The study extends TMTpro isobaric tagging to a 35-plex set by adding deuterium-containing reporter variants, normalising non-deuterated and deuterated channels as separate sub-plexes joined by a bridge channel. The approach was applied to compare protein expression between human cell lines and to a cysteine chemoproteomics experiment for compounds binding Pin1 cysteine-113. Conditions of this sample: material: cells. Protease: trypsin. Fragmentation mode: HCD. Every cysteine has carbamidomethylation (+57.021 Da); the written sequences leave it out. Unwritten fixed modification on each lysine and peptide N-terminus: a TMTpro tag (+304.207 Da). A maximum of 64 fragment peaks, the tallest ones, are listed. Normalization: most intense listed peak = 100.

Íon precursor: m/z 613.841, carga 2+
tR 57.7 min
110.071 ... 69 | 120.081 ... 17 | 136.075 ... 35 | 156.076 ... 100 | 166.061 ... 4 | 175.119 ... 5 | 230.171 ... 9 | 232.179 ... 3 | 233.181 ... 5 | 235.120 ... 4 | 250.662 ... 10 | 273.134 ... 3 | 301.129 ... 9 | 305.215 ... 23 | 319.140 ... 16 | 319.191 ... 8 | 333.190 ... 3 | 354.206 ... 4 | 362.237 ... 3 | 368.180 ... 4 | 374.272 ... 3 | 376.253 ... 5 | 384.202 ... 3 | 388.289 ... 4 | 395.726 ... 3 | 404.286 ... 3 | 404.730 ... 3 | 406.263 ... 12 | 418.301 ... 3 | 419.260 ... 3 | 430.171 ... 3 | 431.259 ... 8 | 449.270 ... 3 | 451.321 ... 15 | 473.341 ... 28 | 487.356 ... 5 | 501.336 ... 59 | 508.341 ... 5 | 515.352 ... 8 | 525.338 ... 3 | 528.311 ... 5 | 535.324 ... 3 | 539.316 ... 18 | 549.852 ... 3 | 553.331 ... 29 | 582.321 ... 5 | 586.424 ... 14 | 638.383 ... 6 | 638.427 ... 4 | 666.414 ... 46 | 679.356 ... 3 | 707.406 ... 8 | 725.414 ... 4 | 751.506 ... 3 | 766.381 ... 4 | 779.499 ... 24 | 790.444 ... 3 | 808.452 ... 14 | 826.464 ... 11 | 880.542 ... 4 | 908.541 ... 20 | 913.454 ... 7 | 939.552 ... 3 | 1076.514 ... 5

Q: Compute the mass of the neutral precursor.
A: Subtract 1.00728 from the m/z and multiply the result by 2: 1225.667 Da.

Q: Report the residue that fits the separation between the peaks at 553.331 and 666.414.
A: Spacing 113.083 -> leucine or isoleucine (L/I), residue mass 113.084.

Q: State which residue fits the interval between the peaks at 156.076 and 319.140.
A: Measured gap 163.064 versus residue mass 163.063: a match to tyrosine (Y).

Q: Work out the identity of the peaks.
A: 110.07 imm(H); 120.08 imm(F); 136.08 imm(Y); 156.08 y1; 301.13 y2-H2O; 305.22 intact tag; 319.14 y2; 406.26 b1; 430.17 y3-H2O; 525.34 a2; 535.32 b2-H2O; 553.33 b2; 666.41 b3; 751.51 a4; 779.50 b4; 880.54 a5; 908.54 b5

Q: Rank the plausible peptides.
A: TFLLEYH (prob. 98%)